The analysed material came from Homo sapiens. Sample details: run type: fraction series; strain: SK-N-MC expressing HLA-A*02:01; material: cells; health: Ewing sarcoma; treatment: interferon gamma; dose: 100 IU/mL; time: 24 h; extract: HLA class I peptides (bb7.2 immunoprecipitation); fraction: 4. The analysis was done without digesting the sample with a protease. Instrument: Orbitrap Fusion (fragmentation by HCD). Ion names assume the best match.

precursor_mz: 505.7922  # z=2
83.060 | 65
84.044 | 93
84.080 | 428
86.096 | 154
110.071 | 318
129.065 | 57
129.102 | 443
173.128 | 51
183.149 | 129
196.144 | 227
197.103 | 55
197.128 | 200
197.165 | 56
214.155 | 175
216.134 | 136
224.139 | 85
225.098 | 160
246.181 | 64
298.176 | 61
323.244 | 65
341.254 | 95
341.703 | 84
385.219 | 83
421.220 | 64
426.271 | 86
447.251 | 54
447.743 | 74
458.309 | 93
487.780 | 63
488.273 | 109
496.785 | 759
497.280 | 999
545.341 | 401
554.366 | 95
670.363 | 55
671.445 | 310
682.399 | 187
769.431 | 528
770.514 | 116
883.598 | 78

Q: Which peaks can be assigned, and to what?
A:
| m/z | ion |
|---|---|
| 84.044 | immonium Q-NH3 |
| 86.096 | immonium L/I |
| 110.071 | immonium H |
| 197.103 | internal SH-CO |
| 214.155 | a2 |
| 224.139 | b2-H2O |
| 225.098 | internal SH |
| 341.703 | y6 2+ |
| 385.219 | y7 2+ |
| 447.251 | b8 2+ |
| 458.309 | y4 |
| 496.785 | precursor-H2O 2+ |
| 497.280 | precursor-NH3 2+ |
| 545.341 | y5 |
| 682.399 | y6 |
| 769.431 | y7 |

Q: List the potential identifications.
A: QLSHSLRAV, very high
Further peaks fit a co-eluting peptide: KLVPLSKKV, charge 2, m/z 506.35; its peaks: y2 246.181, b3 341.254, y6 671.445, y7 770.514, y8 883.598